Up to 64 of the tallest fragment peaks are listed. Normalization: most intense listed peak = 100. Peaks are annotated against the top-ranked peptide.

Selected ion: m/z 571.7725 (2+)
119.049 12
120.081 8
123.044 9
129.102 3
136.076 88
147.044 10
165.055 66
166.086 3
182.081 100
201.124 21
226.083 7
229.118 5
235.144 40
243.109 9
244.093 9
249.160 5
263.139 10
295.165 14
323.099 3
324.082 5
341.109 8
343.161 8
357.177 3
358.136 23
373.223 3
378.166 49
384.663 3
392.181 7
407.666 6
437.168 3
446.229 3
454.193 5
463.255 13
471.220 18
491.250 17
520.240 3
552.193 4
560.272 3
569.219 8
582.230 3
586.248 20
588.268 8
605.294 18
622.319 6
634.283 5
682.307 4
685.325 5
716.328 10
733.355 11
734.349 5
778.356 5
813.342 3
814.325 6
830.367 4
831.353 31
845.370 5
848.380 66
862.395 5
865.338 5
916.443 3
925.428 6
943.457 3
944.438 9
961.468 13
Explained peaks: 182.081 (y1 +Y); 295.165 (y2 +L); 263.139 (b2 +YV); 378.166 (b3 +D); 491.250 (b4 +L); 605.294 (b5 +N); 733.355 (b6 +Q); 848.380 (b7 +D); 961.468 (b8 +L); 392.181 (y3-18); 520.240 (y4-18); 634.283 (y5-18); 862.395 (y7-18); 588.268 (b5-17); 716.328 (b6-17); 830.367 (b7-18); 831.353 (b7-17); 943.457 (b8-18); 944.438 (b8-17); 235.144 (a2); 463.255 (a4); 201.124 (internal-DL-28); 229.118 (internal-DL); 243.109 (internal-NQ); 244.093 (internal-QD); 343.161 (internal-DLN); 357.177 (internal-QDL); 358.136 (internal-NQD); 471.220 (internal-DLNQ); 136.076 (imm Y)
Top hit: YVDLNQDLY (prob. 0.99)
PTMs: none
Monoisotopic mass: 1141.5292 Da
Error: +1.1 ppm
Explained intensity: 71%
Precursor neutral mass: 1141.530 Da
Order taken from the database: Y1-V2

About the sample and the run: Sample organism: Homo sapiens. Experimental condition: material: primary tumor tissue (colon); clinical group: colorectal adenocarcinoma; extract: HLA class I peptides (W6/32 immunoprecipitation). Protease digestion: not performed. Acquired on Orbitrap Ascend.